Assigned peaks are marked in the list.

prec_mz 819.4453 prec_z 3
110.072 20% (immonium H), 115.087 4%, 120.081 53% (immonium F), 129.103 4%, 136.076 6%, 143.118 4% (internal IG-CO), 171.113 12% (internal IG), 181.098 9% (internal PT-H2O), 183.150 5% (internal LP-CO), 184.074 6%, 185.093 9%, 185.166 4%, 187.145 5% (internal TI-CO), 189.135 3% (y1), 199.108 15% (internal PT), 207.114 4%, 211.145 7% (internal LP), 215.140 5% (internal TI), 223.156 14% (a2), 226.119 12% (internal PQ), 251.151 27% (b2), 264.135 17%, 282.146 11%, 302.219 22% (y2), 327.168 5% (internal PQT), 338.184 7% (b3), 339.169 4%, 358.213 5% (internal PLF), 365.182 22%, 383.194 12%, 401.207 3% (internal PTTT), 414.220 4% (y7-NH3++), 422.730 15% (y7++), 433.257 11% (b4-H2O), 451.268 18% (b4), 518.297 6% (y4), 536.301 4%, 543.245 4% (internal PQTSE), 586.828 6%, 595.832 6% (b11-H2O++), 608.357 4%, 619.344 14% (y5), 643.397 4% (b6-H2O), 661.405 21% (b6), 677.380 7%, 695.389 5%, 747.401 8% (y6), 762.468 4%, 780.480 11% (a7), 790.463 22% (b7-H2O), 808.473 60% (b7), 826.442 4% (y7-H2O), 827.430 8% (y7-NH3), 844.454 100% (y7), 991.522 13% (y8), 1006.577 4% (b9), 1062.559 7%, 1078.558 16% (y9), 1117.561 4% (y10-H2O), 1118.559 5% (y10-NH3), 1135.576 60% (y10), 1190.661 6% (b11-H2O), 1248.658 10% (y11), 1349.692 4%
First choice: HLSLPLFPTTTIGSFPQTSEIR(+14.02) 80% or HLSLPLFPTTTIGSFPQTSE(+14.02)IR 5%
Protein match: 5-methyltetrahydropteroyltriglutamate--homocysteine S-methyltransferase (met-8, Q1K5P6)
Location: 430-451

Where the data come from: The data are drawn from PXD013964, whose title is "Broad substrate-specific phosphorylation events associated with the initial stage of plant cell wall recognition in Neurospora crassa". Sampled organism(s): Neurospora crassa. Sample details: strain: FGSC 2489; genotype: wild type; medium: Vogel's salts, pre-grown on 2% sucrose; treatment: cellobiose; dose: 0.5%; time: 2 minute. The protein sample was treated with trypsin for digestion. Acquired on Q Exactive.